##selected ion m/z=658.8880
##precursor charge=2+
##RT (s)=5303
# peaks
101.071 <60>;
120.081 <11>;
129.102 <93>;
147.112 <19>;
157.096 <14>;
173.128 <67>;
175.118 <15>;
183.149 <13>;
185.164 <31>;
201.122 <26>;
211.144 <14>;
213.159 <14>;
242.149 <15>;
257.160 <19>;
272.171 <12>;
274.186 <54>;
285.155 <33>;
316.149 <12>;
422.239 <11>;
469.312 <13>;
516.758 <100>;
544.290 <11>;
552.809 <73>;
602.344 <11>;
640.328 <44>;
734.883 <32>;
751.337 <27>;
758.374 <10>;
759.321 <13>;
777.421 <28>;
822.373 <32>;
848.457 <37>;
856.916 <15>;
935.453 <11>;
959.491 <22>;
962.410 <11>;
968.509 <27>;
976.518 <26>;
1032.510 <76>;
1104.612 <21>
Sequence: IVKQAGGQLFQK - 99%
Modifications: none
Formula: C60H101N17O16
Monoisotopic mass: 1315.7612 Da
Error: +0.2 ppm
Share of listed intensity explained: 42%
Cleavages seen: 7 of 11
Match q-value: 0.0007
Measured neutral mass: 1315.761 Da
Stretches of unproven order: G6-L9, F10-Q11
Peak annotations:
| m/z | ion |
|---|---|
| 147.112 | y1 |
| 422.239 | y3 |
| 777.421 | y7 |
| 848.457 | y8 |
| 976.518 | y9 |
| 1104.612 | y10 |
| 552.809 | y10^2+ |
| 602.344 | y11^2+ |
| 213.159 | b2 |
| 469.312 | b4 |
| 129.102 | y1-H2O |
| 257.160 | y2-H2O |
| 959.491 | y9-NH3 |
| 185.164 | a2 |
| 101.071 | imm(Q) |
| 120.081 | imm(F) |
Likely interfering peptide: VGQPLASM(+15.99)GADVR (2+), giving b2 157.096, y1 175.118, y2 274.186, b3 285.155, y7 751.337, y8 822.373, y9 935.453, y10 1032.510

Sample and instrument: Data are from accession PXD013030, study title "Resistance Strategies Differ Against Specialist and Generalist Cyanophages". Enzymatic digestion was performed using trypsin. Which instrument and fragmentation? Q Exactive and HCD.